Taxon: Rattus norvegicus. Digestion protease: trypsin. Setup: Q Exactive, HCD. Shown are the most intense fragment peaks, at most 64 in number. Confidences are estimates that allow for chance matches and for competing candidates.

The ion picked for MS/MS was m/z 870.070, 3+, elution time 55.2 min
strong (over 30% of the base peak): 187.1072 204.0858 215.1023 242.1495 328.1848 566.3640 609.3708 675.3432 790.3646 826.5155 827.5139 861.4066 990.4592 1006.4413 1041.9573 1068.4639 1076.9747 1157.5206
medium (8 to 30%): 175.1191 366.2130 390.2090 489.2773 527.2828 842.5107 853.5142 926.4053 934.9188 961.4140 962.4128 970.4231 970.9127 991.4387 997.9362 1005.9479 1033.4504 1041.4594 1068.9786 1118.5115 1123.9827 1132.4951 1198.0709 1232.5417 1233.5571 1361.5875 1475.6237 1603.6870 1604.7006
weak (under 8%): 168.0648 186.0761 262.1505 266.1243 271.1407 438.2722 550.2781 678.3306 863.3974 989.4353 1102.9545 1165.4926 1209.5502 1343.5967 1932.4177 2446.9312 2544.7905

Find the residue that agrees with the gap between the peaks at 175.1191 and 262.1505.
A gap of 87.0314 fits serine (S), residue mass 87.0320.

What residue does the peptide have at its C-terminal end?
Arginine, written R.

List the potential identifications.
1. DVLQAAAAQHQDQNQEAN(deam)GEVQSR | 0.99

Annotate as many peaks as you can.
175.1191 y1; 262.1505 y2; 390.2090 y3; 489.2773 y4; 675.3432 y6; 790.3646 y7; 861.4066 y8; 990.4592 y9; 1118.5115 y10; 1232.5417 y11; 1475.6237 y13; 1603.6870 y14; 934.9188 y16^2; 970.4231 y17^2; 1005.9479 y18^2; 1041.4594 y19^2; 1076.9747 y20^2; 215.1023 b2; 328.1848 b3; 527.2828 b5; 1343.5967 y12-17; 926.4053 y16-17^2; 961.4140 y17-18^2; 1068.4639 y20-17^2; 1132.4951 y21-17^2; 187.1072 a2; 242.1495 int LQ; 266.1243 int QH; 271.1407 int QAA; 1041.9573 y19^2 M+1; 1604.7006 y14 M+1